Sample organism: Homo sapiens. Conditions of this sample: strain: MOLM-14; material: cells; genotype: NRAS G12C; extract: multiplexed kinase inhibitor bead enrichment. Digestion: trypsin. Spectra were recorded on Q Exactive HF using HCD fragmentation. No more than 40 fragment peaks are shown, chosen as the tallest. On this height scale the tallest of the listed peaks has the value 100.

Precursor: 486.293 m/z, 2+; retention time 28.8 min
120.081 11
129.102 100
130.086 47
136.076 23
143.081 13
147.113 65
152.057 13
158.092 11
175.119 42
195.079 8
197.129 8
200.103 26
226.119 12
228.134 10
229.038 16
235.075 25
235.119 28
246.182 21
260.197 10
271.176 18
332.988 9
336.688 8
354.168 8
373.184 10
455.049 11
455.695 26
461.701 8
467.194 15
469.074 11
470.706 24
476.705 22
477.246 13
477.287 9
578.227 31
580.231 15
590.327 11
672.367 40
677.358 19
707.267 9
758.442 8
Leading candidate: HPHIVQLK, good, 90%
Modifications: none | Explained intensity: 33% | Bonds covered: 3 of 7 | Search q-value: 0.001 | Protein: Serine/threonine-protein kinase ULK3 (ULK3, Q6PHR2) | Position in protein: 71-78 | Measured neutral mass: 970.571 Da | Order not fixed by the main ion series: H1-P2, H3-Q6
Explained peaks:
129.102 → y1-H2O
130.086 → y1-NH3
147.113 → y1
235.119 → b2
260.197 → y2
354.168 → b3-H2O
477.287 → precursor-H2O 2+